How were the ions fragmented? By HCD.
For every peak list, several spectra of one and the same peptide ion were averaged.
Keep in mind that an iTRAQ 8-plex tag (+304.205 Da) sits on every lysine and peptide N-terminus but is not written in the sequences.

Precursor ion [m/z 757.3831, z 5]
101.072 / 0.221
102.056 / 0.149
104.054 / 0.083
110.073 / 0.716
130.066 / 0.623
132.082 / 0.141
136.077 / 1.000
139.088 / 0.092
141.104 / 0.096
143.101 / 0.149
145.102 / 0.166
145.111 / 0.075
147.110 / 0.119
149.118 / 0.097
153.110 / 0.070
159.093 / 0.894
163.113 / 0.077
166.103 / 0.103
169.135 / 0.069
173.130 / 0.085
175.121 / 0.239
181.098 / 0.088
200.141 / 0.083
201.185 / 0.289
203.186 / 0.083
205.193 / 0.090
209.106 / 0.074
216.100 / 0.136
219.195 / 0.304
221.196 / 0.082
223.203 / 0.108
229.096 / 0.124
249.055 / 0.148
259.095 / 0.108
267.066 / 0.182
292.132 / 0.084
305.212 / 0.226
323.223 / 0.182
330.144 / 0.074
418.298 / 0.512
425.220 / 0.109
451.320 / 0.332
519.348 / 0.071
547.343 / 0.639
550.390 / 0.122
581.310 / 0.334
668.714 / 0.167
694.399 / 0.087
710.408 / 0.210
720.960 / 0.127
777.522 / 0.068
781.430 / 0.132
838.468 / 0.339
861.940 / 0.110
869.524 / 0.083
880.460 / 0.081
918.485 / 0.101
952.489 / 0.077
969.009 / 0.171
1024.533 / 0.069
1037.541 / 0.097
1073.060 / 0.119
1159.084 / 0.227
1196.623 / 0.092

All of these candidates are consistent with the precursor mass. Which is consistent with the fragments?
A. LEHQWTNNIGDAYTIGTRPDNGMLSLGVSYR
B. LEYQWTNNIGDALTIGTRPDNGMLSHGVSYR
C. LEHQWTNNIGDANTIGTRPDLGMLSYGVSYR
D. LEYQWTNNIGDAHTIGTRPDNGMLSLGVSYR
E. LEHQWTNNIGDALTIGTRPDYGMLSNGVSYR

D
Matched fragment ions of the b and y series: 11 for A, 12 for B, 5 for C, 16 for D and 5 for E.

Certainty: 0.99
Peak annotations: 101.072 imm. Q, 102.056 imm. E, 104.054 imm. M, 110.073 imm. H, 136.077 imm. Y, 159.093 imm. W, 175.121 y1, 209.106 AH internal, 216.100 TN internal, 229.096 NN internal, 292.132 YQ internal, 305.212 tag ion, 330.144 TNN internal, 418.298 b1, 425.220 y3, 519.348 a2, 547.343 b2, 581.310 y5, 694.399 y6, 710.408 b3, 781.430 y7, 838.468 b4, 861.940 y16++, 918.485 y17++, 969.009 y18++, 1037.541 y19++, 1073.060 y20++, 1159.084 y22++, 1196.623 y11